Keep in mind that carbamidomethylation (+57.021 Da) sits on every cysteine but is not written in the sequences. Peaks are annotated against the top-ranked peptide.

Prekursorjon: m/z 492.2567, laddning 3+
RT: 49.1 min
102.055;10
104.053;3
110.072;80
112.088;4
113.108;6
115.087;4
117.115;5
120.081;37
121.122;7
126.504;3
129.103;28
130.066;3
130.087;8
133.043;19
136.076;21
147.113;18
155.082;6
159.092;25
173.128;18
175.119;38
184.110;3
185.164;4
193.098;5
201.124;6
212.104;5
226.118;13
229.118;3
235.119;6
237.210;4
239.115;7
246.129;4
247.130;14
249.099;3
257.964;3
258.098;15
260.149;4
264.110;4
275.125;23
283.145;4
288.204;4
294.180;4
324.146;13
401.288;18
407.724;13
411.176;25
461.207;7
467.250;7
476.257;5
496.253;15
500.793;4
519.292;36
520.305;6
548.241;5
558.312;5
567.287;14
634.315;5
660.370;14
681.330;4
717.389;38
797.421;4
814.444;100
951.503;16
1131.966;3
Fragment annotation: y1 +R at 175.119, y2 +L at 288.204, y3 +L at 401.288, y6 +GSD at 660.370, y7 +G at 717.389, y8 +P at 814.444, y8++ at 407.724, y9 +H at 951.503, y9++ at 476.257, b2 +LS at 201.124, y8-NH3 at 797.421, y9-H2O++ at 467.250, a2 at 173.128, int PG at 155.082, int PGG at 212.104, int DL at 229.118, int HP at 235.119, int HH-CO at 247.130, int HH at 275.125, int WH at 324.146, int SWH at 411.176, int WHH at 461.207, int SWHH at 548.241, imm H at 110.072, imm R-NH3 at 112.088, imm W at 159.092
Best candidate: LSWHHPGGSDLLR, 99%
Mods: none
Monoisotopic mass: 1473.7477 Da
Error: +0.4 ppm
Share of listed intensity explained: 60%
Bond coverage: 8 of 12
Source protein: Myotubularin-related protein 11 (MTMR11, A4FU01)
Protein positions: 259-271
Measured neutral mass: 1473.748 Da
Order not fixed by the main ion series: L1-S2, W3-H4, G8-D10

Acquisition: Sample source (organism): Homo sapiens. Experimental condition: material: kidney tissue; method: LC-MS/MS, Q Exactive HF. Proteins were digested with trypsin. The fragmentation method was HCD.